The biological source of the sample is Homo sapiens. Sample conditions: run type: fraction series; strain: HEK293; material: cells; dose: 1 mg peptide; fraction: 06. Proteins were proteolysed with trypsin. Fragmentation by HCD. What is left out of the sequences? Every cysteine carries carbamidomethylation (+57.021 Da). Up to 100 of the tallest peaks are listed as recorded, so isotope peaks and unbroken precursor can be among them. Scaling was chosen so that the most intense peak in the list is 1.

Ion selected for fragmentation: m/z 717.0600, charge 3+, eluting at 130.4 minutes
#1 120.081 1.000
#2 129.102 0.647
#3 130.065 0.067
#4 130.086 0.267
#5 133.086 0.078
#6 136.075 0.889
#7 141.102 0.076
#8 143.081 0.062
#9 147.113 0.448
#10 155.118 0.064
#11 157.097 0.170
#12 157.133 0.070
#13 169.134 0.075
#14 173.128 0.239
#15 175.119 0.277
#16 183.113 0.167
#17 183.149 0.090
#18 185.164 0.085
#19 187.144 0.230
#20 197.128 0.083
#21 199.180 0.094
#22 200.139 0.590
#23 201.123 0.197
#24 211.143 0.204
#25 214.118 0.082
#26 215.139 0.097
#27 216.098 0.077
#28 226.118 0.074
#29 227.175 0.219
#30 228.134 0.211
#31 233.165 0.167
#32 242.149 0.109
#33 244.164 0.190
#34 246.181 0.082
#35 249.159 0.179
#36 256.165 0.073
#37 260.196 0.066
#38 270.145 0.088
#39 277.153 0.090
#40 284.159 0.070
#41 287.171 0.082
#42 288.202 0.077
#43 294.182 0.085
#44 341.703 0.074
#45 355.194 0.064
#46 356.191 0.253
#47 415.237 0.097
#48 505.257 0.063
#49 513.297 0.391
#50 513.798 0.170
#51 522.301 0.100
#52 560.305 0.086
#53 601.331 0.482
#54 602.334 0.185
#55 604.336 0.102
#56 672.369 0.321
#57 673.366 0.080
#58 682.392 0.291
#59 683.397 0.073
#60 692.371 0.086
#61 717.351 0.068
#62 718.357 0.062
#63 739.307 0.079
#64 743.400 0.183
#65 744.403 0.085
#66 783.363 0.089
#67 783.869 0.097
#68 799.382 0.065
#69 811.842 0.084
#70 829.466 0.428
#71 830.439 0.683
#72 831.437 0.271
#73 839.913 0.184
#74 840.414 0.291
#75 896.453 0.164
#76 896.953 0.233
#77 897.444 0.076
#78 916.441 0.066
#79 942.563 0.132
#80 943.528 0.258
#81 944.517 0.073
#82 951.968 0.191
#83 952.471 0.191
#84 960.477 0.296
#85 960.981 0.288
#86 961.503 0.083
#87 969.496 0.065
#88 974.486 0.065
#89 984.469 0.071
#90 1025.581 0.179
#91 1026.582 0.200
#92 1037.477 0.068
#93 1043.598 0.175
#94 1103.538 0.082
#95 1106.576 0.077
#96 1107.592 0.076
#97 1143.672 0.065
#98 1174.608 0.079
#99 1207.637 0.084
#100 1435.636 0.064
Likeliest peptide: RAQLAAAFITYLSAAPESLR - 99%
Precursor error: -5.1 ppm
Intensity explained: 43%
From protein: Cytoplasmic dynein 2 heavy chain 1 (DYNC2H1, Q8NCM8)
Position in protein: 3203-3222
Organism: Homo sapiens
Neutral mass: 2148.158 Da
Residues the ladder does not order: R1-A2, Q3-A7, P16-S18
Fragment annotation: 120.081 Imm-F | 136.075 Imm-Y | 175.119 y1 | 214.118 int(AAA) | 256.165 int(LAA) | 288.202 y2 | 341.703 b7(2+) | 415.237 b8(2+) | 513.297 b10-18(2+) | 513.798 b10-18(2+) iso1 | 522.301 b10(2+) | 601.331 y5 | 602.334 y5 iso1 | 672.369 y6 | 682.392 b7 | 683.397 b7 iso1 | 743.400 y7 | 744.403 y7 iso1 | 829.466 b8 | 830.439 y8 | 831.437 y8 iso1 | 942.563 b9 | 943.528 y9 | 961.503 y18(2+) | 1025.581 b10-18 | 1026.582 b10-17 | 1043.598 b10 | 1106.576 y10 | 1207.637 y11